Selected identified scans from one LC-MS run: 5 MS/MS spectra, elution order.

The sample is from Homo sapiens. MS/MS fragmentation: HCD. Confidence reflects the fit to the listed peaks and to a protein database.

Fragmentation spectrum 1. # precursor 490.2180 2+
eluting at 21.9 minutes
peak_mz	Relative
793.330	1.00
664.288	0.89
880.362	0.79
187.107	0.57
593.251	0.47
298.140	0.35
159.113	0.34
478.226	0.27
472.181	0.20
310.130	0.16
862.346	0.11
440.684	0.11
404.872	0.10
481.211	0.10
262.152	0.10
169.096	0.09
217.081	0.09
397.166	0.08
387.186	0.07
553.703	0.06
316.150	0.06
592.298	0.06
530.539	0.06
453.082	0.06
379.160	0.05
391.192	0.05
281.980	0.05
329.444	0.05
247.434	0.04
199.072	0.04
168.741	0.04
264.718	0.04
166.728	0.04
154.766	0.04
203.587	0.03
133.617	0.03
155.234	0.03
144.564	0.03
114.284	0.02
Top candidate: VSEADSESR
ID confidence: almost certain
PTMs: none
Backbone bonds with an ion: 7 of 8
Protein: Mechanosensitive cation channel TMEM63A (TMEM63A, O94886)
Species: Homo sapiens
Ion assignments: 159.113 is a(2), 169.096 is b(2)-H2O, 187.107 is b(2), 199.072 is int SE-H2O, 217.081 is int SE, 262.152 is y(2), 298.140 is b(3)-H2O, 316.150 is b(3), 387.186 is b(4), 391.192 is y(3), 397.166 is y(7)++, 440.684 is y(8)++, 478.226 is y(4), 481.211 is precursor-H2O++, 593.251 is y(5), 664.288 is y(6), 793.330 is y(7), 862.346 is y(8)-H2O, 880.362 is y(8)

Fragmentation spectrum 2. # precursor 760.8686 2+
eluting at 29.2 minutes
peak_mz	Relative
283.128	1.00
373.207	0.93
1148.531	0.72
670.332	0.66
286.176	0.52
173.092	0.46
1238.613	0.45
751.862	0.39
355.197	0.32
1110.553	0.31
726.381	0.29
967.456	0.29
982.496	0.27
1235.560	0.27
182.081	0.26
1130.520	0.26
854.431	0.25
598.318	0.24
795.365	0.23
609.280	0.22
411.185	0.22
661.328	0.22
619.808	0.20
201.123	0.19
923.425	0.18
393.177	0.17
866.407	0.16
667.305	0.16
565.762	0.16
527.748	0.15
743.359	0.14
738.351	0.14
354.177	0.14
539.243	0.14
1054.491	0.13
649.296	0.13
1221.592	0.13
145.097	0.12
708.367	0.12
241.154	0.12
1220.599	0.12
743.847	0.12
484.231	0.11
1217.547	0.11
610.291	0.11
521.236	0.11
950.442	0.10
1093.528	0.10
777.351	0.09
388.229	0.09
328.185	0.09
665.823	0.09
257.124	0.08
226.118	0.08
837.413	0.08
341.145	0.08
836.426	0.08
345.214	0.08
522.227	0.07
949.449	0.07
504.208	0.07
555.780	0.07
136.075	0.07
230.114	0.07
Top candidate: TALSPQQQQQQTY
ID confidence: almost certain
PTMs: none
Backbone bonds with an ion: 10 of 12
Protein: Mechanosensitive cation channel TMEM63A (TMEM63A, O94886)
Species: Homo sapiens
Ion assignments: 136.075 is imm. Y, 145.097 is a(2), 173.092 is b(2), 182.081 is y(1), 201.123 is int LS, 226.118 is int PQ, 230.114 is int QT, 257.124 is int QQ, 283.128 is y(2), 286.176 is b(3), 345.214 is a(4), 354.177 is int PQQ, 355.197 is b(4)-H2O, 373.207 is b(4), 393.177 is y(3)-H2O, 411.185 is y(3), 521.236 is y(4)-H2O, 539.243 is y(4), 598.318 is b(6), 610.291 is int PQQQQ, 649.296 is y(5)-H2O, 667.305 is y(5), 708.367 is b(7)-H2O, 726.381 is b(7), 738.351 is int PQQQQQ, 751.862 is precursor-H2O++, 777.351 is y(6)-H2O, 795.365 is y(6), 836.426 is b(8)-H2O, 837.413 is b(8)-NH3, 854.431 is b(8), 923.425 is y(7), 982.496 is b(9), 1093.528 is b(10)-NH3, 1110.553 is b(10), 1130.520 is y(9)-H2O, 1148.531 is y(9), 1217.547 is y(10)-H2O, 1220.599 is b(11)-H2O, 1221.592 is b(11)-NH3, 1235.560 is y(10), 1238.613 is b(11)

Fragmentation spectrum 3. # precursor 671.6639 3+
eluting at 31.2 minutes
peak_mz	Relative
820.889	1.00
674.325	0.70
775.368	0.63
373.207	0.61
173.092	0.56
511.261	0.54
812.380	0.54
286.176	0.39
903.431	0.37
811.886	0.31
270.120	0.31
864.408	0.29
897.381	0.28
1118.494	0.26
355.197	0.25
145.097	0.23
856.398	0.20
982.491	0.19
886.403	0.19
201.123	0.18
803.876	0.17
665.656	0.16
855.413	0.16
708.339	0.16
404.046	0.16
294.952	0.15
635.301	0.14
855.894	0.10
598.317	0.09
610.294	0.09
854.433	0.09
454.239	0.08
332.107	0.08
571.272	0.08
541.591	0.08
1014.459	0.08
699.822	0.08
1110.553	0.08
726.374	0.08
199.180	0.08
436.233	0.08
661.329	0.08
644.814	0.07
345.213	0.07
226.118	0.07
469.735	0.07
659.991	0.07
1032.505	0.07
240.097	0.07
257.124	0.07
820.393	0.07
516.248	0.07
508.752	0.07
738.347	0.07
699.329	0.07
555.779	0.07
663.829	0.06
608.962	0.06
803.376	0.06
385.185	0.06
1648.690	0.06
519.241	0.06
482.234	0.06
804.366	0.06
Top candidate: TALSPQQQQQQTYGAIHN
ID confidence: almost certain
PTMs: none
Backbone bonds with an ion: 13 of 17
Protein: Mechanosensitive cation channel TMEM63A (TMEM63A, O94886)
Species: Homo sapiens
Ion assignments: 145.097 is a(2), 173.092 is b(2), 201.123 is int LS, 226.118 is int PQ, 257.124 is int QQ, 270.120 is y(2), 286.176 is b(3), 345.213 is a(4), 355.197 is b(4)-H2O, 373.207 is b(4), 385.185 is int QQQ, 454.239 is y(4), 482.234 is int PQQQ, 511.261 is y(5), 516.248 is y(9)++, 571.272 is y(10)-H2O++, 598.317 is b(6), 610.294 is int PQQQQ, 635.301 is y(11)-H2O++, 665.656 is precursor-H2O+++, 674.325 is y(6), 699.329 is y(12)-H2O++, 699.822 is y(12)-NH3++, 708.339 is y(12)++, 726.374 is b(7), 738.347 is int PQQQQQ, 775.368 is y(7), 811.886 is y(14)-H2O++, 812.380 is y(14)-NH3++, 820.889 is y(14)++, 854.433 is b(8), 855.894 is y(15)-NH3++, 864.408 is y(15)++, 886.403 is y(8)-NH3, 903.431 is y(8), 982.491 is b(9), 1014.459 is y(9)-NH3, 1110.553 is b(10)

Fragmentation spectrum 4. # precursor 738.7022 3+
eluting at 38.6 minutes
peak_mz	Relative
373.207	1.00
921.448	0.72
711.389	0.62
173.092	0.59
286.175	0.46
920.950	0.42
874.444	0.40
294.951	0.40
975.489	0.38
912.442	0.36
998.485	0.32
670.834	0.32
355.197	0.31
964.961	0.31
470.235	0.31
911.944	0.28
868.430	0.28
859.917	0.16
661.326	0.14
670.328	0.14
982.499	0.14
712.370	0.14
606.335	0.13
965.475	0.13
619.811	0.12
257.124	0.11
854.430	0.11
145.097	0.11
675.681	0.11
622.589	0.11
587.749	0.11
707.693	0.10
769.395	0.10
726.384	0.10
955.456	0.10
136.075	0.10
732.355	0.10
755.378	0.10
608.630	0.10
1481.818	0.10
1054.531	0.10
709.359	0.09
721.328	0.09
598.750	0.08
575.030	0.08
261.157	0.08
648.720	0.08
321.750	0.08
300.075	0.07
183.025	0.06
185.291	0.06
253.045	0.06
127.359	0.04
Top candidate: TALSPQQQQQQTYGAIHNIS with an M+1 precursor
ID confidence: highly likely
PTMs: none
Backbone bonds with an ion: 11 of 19
Protein: Mechanosensitive cation channel TMEM63A (TMEM63A, O94886)
Species: Homo sapiens
Ion assignments: 136.075 is imm. Y, 145.097 is a(2), 173.092 is b(2), 257.124 is int QQ, 286.175 is b(3), 355.197 is b(4)-H2O, 373.207 is b(4), 470.235 is y(4), 709.359 is b(7)-NH3, 711.389 is y(7), 726.384 is b(7), 732.355 is precursor-H2O+++, 854.430 is b(8), 874.444 is y(8), 911.944 is y(16)-H2O++, 912.442 is y(16)-NH3++, 920.950 is y(16)++, 921.448 is y(16)++ iso1, 955.456 is y(17)-H2O++, 965.475 is b(9)-NH3, 975.489 is y(9), 982.499 is b(9), 1054.531 is b(19)++

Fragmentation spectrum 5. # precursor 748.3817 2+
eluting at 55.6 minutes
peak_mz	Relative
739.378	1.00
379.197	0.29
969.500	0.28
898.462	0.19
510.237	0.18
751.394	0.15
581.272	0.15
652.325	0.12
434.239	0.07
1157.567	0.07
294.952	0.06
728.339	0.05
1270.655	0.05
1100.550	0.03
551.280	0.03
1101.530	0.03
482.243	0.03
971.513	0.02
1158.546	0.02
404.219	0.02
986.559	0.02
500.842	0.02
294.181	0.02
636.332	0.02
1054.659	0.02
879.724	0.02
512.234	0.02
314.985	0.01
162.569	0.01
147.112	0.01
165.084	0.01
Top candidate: QPLGMAFVTFQEK
ID confidence: almost certain
PTMs: none
Backbone bonds with an ion: 10 of 12
Protein: Mechanosensitive cation channel TMEM63A (TMEM63A, O94886)
Species: Homo sapiens
Ion assignments: 147.112 is y(1), 379.197 is b(4)-NH3, 404.219 is y(3), 510.237 is b(5)-NH3, 551.280 is y(4), 581.272 is b(6)-NH3, 652.325 is y(5), 728.339 is b(7)-NH3, 739.378 is precursor-H2O++, 751.394 is y(6), 898.462 is y(7), 969.500 is y(8), 1100.550 is y(9), 1157.567 is y(10), 1270.655 is y(11)